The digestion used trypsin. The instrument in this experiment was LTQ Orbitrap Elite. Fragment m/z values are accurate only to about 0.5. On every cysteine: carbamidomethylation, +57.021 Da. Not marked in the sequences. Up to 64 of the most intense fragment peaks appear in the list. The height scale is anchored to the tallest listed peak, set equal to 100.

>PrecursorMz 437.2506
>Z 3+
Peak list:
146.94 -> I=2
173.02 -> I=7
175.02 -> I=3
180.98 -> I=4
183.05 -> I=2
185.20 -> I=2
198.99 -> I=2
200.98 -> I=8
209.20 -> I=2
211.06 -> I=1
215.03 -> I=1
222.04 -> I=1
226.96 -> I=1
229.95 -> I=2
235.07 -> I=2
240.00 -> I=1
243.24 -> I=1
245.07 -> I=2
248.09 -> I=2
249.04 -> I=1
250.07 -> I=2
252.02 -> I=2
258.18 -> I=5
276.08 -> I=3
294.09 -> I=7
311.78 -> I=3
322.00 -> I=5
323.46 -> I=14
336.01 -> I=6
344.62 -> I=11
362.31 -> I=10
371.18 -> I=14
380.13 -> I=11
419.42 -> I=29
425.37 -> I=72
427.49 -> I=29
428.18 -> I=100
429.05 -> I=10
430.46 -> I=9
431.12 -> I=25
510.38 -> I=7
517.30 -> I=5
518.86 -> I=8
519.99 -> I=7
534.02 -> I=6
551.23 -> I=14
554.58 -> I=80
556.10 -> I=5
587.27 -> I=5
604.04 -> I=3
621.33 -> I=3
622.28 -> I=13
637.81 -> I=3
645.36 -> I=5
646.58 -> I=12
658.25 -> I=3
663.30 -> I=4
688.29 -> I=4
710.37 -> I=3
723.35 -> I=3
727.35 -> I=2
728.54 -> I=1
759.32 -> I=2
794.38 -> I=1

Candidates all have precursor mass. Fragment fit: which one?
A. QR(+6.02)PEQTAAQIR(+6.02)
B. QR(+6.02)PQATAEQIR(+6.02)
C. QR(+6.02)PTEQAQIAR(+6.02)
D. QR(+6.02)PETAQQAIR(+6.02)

Answer B: QR(+6.02)PQATAEQIR(+6.02). Matching the b and y ions to the spectrum gives 6 for A, 16 for B, 5 for C and 6 for D.

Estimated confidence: high
Interpreted peaks:
180.98,y1
551.23,y4
622.28,y5
311.78,y5^2
723.35,y6
362.31,y6^2
510.38,y9^2
587.27,b5
688.29,b6
344.62,b6^2
380.13,b7^2
371.18,b3-NH3 or b7-H2O^2